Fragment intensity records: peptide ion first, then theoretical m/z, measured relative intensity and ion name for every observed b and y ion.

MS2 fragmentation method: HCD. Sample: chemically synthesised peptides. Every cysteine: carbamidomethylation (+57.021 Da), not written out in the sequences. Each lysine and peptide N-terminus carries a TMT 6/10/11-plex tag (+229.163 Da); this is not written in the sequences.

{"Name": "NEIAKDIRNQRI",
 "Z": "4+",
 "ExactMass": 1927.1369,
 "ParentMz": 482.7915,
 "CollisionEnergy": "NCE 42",
 "data": [[288.203, 1, "y2"], [343.706, 100, "y5++"], [344.213, 41, "b1"], [400.248, 43, "y6++"], [416.262, 2, "y3"], [473.256, 17, "b2"], [507.821, 3, "b5++"], [530.305, 9, "y4"], [547.654, 2, "b10+++"], [565.335, 38, "b6++"], [586.340, 6, "b3"], [657.377, 3, "b4"]]}

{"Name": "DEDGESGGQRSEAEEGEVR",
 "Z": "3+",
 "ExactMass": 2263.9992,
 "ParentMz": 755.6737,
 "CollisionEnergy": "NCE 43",
 "data": [[175.119, 93, "y1"], [274.187, 100, "y2"], [345.197, 31, "b1"], [460.251, 32, "y4"], [474.240, 18, "b2"], [589.267, 65, "b3"], [646.288, 28, "b4"], [674.302, 5, "b11++"], [702.329, 7, "y13++"], [718.337, 11, "y6"], [738.824, 16, "b12++"], [745.845, 11, "y14++"], [774.342, 9, "b13++"], [775.331, 29, "b5"], [789.374, 27, "y7"], [838.877, 32, "y16++"], [862.363, 10, "b6"], [903.385, 10, "b15++"], [918.416, 14, "y8"], [919.384, 12, "b7"], [931.896, 6, "b16++"], [960.912, 7, "y18++"], [976.406, 10, "b8"], [1005.448, 30, "y9"], [1104.464, 9, "b9"]]}

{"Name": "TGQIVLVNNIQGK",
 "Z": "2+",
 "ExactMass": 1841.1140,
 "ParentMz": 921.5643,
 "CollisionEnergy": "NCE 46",
 "data": [[331.218, 18, "b1"], [376.276, 16, "y1"], [388.239, 25, "b2"], [433.297, 19, "y2"], [516.298, 100, "b3"], [561.356, 9, "y3"], [629.382, 52, "b4"], [674.440, 3, "y4"], [728.450, 37, "b5"], [788.483, 2, "y5"], [841.534, 14, "b6"], [902.526, 2, "y6"], [940.603, 3, "b7"], [1054.646, 1, "b8"]]}

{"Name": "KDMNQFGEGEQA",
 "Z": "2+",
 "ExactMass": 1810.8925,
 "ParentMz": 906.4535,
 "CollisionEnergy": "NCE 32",
 "data": [[218.114, 20, "y2"], [404.178, 3, "y4"], [587.428, 17, "b1"], [590.242, 5, "y6"], [611.836, 45, "b6++"], [640.347, 39, "b7++"], [702.455, 35, "b2"], [704.868, 92, "b8++"], [733.379, 100, "b9++"], [737.310, 6, "y7"], [797.900, 100, "b10++"], [833.496, 8, "b3"], [861.930, 56, "b11++"], [947.538, 18, "b4"], [1075.597, 29, "b5"], [1222.665, 17, "b6"], [1279.687, 9, "b7"], [1408.729, 8, "b8"], [1465.751, 9, "b9"], [1594.794, 5, "b10"]]}

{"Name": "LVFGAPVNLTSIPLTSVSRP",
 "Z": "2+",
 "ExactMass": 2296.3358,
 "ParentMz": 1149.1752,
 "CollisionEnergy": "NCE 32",
 "data": [[343.254, 64, "b1"], [359.204, 3, "y3"], [442.323, 72, "b2"], [458.272, 5, "y4"], [545.304, 7, "y5"], [589.391, 36, "b3"], [646.413, 38, "b4"], [717.450, 100, "b5"], [759.436, 3, "y7"], [856.489, 58, "y8"], [913.571, 11, "b7"], [969.573, 8, "y9"], [1027.614, 11, "b8"], [1056.605, 11, "y10"], [1091.643, 22, "b19++"], [1157.652, 12, "y11"], [1270.737, 6, "y12"], [1328.778, 6, "b11"], [1384.779, 9, "y13"], [1441.862, 11, "b12"], [1483.848, 3, "y14"], [1580.901, 35, "y15"], [1651.998, 3, "b14"], [1708.959, 7, "y17"]]}

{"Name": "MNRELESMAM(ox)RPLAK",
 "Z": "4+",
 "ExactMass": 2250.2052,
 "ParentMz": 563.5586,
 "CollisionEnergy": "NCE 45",
 "data": [[316.181, 20, "b3++"], [329.228, 9, "y4++"], [361.211, 24, "b1"], [376.276, 75, "y1"], [380.702, 18, "b4++"], [407.279, 13, "y5++"], [437.244, 8, "b5++"], [447.313, 88, "y2"], [475.254, 21, "b2"], [501.766, 35, "b6++"], [545.282, 63, "b7++"], [560.397, 37, "y3"], [602.307, 8, "b13+++"], [610.802, 50, "b8++"], [646.320, 41, "b9++"], [657.450, 100, "y4"], [873.481, 3, "b5"], [938.476, 16, "b14++"], [1002.524, 5, "b6"], [1089.556, 7, "b7"], [1220.596, 6, "b8"]]}

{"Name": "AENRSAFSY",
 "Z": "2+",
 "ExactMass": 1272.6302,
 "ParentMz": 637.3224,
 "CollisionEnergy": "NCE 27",
 "data": [[182.081, 29, "y1"], [269.113, 71, "y2"], [301.207, 25, "b1"], [350.701, 49, "b4++"], [394.217, 29, "b5++"], [416.182, 10, "y3"], [429.735, 27, "b6++"], [430.250, 74, "b2"], [503.269, 51, "b7++"], [544.293, 9, "b3"], [546.785, 100, "b8++"], [700.394, 4, "b4"], [730.352, 6, "y6"], [844.395, 47, "y7"], [858.463, 4, "b6"]]}

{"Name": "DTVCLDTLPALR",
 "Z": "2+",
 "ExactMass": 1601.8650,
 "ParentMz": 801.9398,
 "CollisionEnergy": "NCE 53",
 "data": [[175.119, 87, "y1"], [288.203, 10, "y2"], [345.197, 100, "b1"], [359.240, 2, "y3"], [446.245, 86, "b2"], [456.293, 27, "y4"], [545.313, 50, "b3"], [569.377, 8, "y5"], [670.425, 19, "y6"], [705.344, 34, "b4"], [818.428, 5, "b5"], [933.455, 24, "b6"], [1034.503, 2, "b7"]]}

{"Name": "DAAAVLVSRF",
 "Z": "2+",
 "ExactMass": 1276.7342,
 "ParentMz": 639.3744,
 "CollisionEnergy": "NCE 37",
 "data": [[166.086, 5, "y1"], [322.187, 4, "y2"], [345.197, 30, "b1"], [409.219, 6, "y3"], [416.234, 14, "b2"], [487.271, 20, "b3"], [508.288, 5, "y4"], [556.835, 25, "b9++"], [558.308, 63, "b4"], [621.372, 9, "y5"], [657.377, 100, "b5"], [720.440, 8, "y6"], [770.461, 67, "b6"], [791.477, 12, "y7"], [862.515, 14, "y8"], [869.529, 16, "b7"], [933.552, 48, "y9"], [956.561, 7, "b8"]]}

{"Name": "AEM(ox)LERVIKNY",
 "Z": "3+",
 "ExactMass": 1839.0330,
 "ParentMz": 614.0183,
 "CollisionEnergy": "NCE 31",
 "data": [[182.081, 11, "y1"], [296.124, 9, "y2"], [301.207, 15, "b1"], [430.250, 48, "b2"], [488.260, 36, "b6++"], [511.321, 100, "y6++"], [537.794, 12, "b7++"], [575.843, 24, "y7++"], [577.285, 39, "b3"], [594.336, 14, "b8++"], [632.385, 41, "y8++"], [653.382, 88, "y3"], [690.369, 39, "b4"], [705.902, 42, "y9++"], [766.466, 62, "y4"], [770.424, 18, "y10++"], [819.412, 32, "b5"], [865.534, 70, "y5"]]}

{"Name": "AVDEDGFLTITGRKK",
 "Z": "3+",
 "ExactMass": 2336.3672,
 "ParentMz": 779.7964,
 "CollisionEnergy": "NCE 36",
 "data": [[301.207, 44, "b1"], [376.276, 51, "y1"], [400.276, 26, "b2"], [473.832, 4, "y4++"], [515.303, 53, "b3"], [524.356, 6, "y5++"], [580.898, 3, "y6++"], [631.421, 9, "y7++"], [644.345, 10, "b4"], [687.964, 8, "y8++"], [733.534, 9, "y2"], [759.372, 48, "b5"], [790.008, 100, "y10++"], [802.928, 6, "b13++"], [816.394, 14, "b6"], [847.522, 13, "y11++"], [912.043, 30, "y12++"], [946.656, 5, "y4"], [963.462, 14, "b7"], [969.557, 14, "y13++"], [981.557, 5, "b14++"], [1019.091, 14, "y14++"], [1047.704, 5, "y5"], [1076.546, 6, "b8"], [1177.594, 4, "b9"], [1261.836, 6, "y7"]]}

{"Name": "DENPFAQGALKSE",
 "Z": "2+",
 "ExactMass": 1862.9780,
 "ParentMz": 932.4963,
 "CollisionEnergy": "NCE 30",
 "data": [[345.197, 57, "b1"], [474.240, 62, "b2"], [588.283, 100, "b3"], [592.350, 34, "y3"], [638.859, 6, "y10++"], [685.335, 12, "b4"], [705.434, 18, "y4"], [776.472, 9, "y5"], [815.454, 55, "b11++"], [832.404, 21, "b5"], [833.493, 36, "y6"], [858.970, 22, "b12++"], [903.441, 25, "b6"], [961.552, 18, "y7"], [1031.500, 16, "b7"], [1032.589, 18, "y8"], [1088.521, 6, "b8"], [1159.558, 9, "b9"], [1179.657, 5, "y9"], [1272.642, 6, "b10"], [1276.710, 29, "y10"], [1390.753, 8, "y11"], [1519.795, 4, "y12"]]}

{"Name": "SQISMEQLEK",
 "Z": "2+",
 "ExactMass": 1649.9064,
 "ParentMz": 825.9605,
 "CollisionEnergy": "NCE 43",
 "data": [[317.202, 58, "b1"], [376.276, 57, "y1"], [445.261, 100, "b2"], [505.318, 28, "y2"], [558.345, 34, "b3"], [618.402, 19, "y3"], [645.377, 42, "b4"], [746.461, 12, "y4"], [776.417, 14, "b5"], [875.504, 10, "y5"], [905.460, 32, "b6"], [1033.519, 26, "b7"], [1093.576, 10, "y7"]]}